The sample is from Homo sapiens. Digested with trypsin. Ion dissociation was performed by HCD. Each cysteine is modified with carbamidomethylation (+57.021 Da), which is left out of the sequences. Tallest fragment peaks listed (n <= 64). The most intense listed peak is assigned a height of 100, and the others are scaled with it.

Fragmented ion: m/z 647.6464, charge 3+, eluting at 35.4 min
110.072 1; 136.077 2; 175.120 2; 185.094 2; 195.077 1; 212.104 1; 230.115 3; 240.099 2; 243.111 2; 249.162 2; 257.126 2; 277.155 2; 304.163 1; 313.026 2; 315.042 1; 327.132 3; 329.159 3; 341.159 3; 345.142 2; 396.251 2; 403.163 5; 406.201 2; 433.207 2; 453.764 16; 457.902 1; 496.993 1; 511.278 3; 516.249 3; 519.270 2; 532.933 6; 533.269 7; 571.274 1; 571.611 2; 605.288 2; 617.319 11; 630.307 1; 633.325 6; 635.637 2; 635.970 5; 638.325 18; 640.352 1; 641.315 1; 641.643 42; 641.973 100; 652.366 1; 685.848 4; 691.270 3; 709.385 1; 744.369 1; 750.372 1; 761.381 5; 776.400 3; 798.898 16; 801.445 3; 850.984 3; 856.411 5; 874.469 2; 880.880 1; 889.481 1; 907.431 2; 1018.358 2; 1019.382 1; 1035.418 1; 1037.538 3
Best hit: QTDPEHPDN(deam)DRFILSR
Est. probability: 99%
Chemical formula: C82H125N25O30; Calculated mass: 1939.9024 Da; Precursor mass error: +7.7 ppm; Matched intensity: 68%; Bonds covered: 9 of 15; From protein: Transketolase-like protein 2 (TKTL2, Q9H0I9); Protein's organism: Homo sapiens; Order not fixed by the main ion series: Q1-T2, P7-D8, R11-S15
Explained peaks: 110.072: imm. H | 175.120: y1 | 212.104: b2-H2O | 230.115: b2 | 327.132: b3-H2O | 345.142: b3 | 396.251: y6++ | 453.764: y7++ | 511.278: y8++ | 532.933: y13+++ | 533.269: y13+++ isotope | 571.274: y14+++ | 571.611: y14+++ isotope | 617.319: y10++ | 641.643: precursor-H2O+++ | 641.973: precursor-NH3+++ | 685.848: y11++ | 691.270: b6-NH3 | 750.372: y12++ | 798.898: y13++ | 856.411: y14++